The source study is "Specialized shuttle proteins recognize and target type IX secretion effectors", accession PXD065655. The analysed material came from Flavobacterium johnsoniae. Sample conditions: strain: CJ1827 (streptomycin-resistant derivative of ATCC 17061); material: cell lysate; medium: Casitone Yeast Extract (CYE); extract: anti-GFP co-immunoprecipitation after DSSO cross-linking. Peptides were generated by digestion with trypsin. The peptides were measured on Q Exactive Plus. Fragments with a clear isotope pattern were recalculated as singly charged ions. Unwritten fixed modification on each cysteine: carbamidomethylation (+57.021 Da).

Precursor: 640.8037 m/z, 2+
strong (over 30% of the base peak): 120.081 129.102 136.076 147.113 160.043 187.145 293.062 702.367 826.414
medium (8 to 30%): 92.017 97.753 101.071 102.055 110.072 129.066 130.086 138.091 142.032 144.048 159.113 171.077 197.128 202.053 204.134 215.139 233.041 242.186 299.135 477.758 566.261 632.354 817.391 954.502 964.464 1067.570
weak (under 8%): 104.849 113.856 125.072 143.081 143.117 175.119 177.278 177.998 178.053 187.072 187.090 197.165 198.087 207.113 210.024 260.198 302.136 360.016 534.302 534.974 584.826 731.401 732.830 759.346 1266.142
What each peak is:
147.113 y1
260.198 y2
702.367 y6
817.391 y7
964.464 y8
129.066 b2
129.102 y1-H2O
130.086 y1-NH3
242.186 y2-H2O
198.087 b3-H2O
299.135 b4-H2O
101.071 a2
102.055 Imm-E
120.081 Imm-F
Interpretation: AGSTFDPESELK
Certainty: near certain, 99%
Other candidates: none
Share of listed intensity explained: 41%
Cleavages seen: 6 of 11
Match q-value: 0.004
Organism: Flavobacterium johnsoniae
Neutral mass: 1279.593 Da
Peptide ends: one end was not made by the enzyme